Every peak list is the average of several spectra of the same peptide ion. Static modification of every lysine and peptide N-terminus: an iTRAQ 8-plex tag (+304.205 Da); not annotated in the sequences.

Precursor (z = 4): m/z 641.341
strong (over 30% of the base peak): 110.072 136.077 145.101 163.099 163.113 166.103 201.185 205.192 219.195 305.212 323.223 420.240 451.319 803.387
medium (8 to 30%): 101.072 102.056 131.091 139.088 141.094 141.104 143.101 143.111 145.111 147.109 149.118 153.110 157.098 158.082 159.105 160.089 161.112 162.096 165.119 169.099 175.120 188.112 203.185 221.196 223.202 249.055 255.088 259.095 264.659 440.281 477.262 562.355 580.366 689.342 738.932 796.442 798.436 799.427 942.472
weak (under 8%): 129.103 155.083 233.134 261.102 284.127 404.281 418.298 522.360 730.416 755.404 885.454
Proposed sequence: DGPDNPAN(deam)GPRPLYNVEK
Reliability: very strong, 98%
Not ruled out: none
Modifications: deamidation on N8; Chemical formula: C98[13C]14H176N30[15N]2O36; Theoretical neutral mass: 2561.3335 Da; Intensity explained: 28%; Bond coverage: 10 of 17; Protein match: Membrane protein insertase YidC (yidC, P25714); Protein positions: 118-135; Species: Escherichia coli; Order not fixed by the main ion series: P3-D4, P6-A7, G9-Y14
Annotation: 102.056: imm E | 136.077: imm Y | 284.127: internal PAN(deam) | 305.212: cleaved tag | 420.240: b1 | 451.319: y1 | 477.262: b2 | 562.355: y2-H2O | 580.366: y2 | 689.342: b4 | 730.416: y10-NH3^2 | 738.932: y10^2 | 796.442: y11^2 | 803.387: b5 | 885.454: b14^2 | 942.472: b15^2

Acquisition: Sample organism: Escherichia coli. The fragments were produced by HCD.